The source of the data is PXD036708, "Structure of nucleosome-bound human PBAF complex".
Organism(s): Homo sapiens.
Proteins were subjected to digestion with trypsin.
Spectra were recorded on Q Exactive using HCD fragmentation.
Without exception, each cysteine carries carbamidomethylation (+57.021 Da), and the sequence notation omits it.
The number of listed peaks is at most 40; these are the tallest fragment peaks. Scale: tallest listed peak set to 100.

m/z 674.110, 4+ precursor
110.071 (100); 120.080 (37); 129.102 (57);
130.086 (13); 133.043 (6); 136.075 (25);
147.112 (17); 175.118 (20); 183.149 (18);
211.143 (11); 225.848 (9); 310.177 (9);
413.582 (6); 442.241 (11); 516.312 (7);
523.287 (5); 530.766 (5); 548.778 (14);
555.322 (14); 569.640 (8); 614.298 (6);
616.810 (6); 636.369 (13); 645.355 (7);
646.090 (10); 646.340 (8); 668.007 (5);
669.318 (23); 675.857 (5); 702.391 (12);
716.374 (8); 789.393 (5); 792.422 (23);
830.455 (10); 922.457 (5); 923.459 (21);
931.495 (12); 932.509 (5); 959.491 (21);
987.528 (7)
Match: LPIKCFLDFKAGGSLCHILAAAYK [highly likely]
Formula: C125H197N31O31S2; Share of listed intensity explained: 60%; Bond coverage: 7 of 23; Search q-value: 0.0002; Residues whose order the peaks leave open: L1-P2, I3-D8, F9-K10, A11-I18
Annotated peaks:
110.071 (100) imm. H; 120.080 (37) imm. F; 129.102 (57) y(1)-H2O;
130.086 (13) y(1)-NH3; 133.043 (6) imm. C(cam); 136.075 (25) imm. Y;
147.112 (17) y(1); 175.118 (20) n/a; 183.149 (18) a(2);
211.143 (11) b(2); 225.848 (9) n/a; 310.177 (9) y(2);
413.582 (6) n/a; 442.241 (11) n/a; 516.312 (7) n/a;
523.287 (5) y(5); 530.766 (5) n/a; 548.778 (14) n/a;
555.322 (14) n/a; 569.640 (8) y(16)^3; 614.298 (6) n/a;
616.810 (6) n/a; 636.369 (13) y(6); 645.355 (7) n/a;
646.090 (10) n/a; 646.340 (8) PIKCF internal; 668.007 (5) n/a;
669.318 (23) n/a; 675.857 (5) n/a; 702.391 (12) n/a;
716.374 (8) y(14)^2; 789.393 (5) n/a; 792.422 (23) n/a;
830.455 (10) n/a; 922.457 (5) n/a; 923.459 (21) n/a;
931.495 (12) n/a; 932.509 (5) n/a; 959.491 (21) y(18)-NH3^2;
987.528 (7) b(8)